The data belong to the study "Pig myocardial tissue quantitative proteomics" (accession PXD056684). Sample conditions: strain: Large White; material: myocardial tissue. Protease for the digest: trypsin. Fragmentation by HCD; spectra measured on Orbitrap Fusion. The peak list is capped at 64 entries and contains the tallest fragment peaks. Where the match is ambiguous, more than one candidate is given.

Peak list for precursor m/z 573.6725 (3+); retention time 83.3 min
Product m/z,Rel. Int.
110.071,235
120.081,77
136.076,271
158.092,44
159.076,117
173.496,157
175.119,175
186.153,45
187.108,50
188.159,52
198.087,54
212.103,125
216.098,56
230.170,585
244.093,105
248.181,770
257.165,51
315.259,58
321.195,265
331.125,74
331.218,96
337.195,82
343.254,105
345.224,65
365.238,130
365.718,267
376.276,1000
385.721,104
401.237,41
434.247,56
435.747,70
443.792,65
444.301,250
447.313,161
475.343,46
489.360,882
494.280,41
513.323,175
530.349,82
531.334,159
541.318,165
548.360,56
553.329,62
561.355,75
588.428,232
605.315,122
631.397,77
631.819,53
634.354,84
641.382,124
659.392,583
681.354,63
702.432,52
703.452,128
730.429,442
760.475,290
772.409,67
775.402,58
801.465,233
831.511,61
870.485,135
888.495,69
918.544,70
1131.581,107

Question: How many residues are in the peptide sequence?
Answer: Residues: 13.

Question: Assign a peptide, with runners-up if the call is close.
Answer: [+229.1629]-TISQAASAGDVIK[+229.1629] [high]

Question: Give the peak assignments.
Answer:
| m/z | ion |
|---|---|
| 376.276 | y1 |
| 489.360 | y2 |
| 230.170 | intact tag |
| 659.392 | b4 |
| 730.429 | b5 |
| 760.475 | y5 |
| 444.301 | b2 |
| 801.465 | b6 |
| 588.428 | y3 |
| 513.323 | b3-H2O |
| 531.334 | b3 |
| 870.485 | b7-H2O |
| 703.452 | y4 |
| 641.382 | b4-H2O |
| 159.076 | internal AS |
| 1131.581 | b10 |
| 244.093 | internal AGD |
| 331.218 | b1 |
| 631.397 | a4 |
| 331.125 | internal SAGD |
| 918.544 | y7 |
| 888.495 | b7 |
| 831.511 | y6 |
| 216.098 | internal SQ |
| 198.087 | internal SQ-H2O |
| 702.432 | a5 |

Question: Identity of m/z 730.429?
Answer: m/z 730.429 is labelled b5, which refers to the first 5 residues (TISQA), charge 1+.

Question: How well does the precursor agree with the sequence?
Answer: Calculated m/z: 573.6733; error: -1.4 ppm.

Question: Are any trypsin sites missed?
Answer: Missed sites: 0.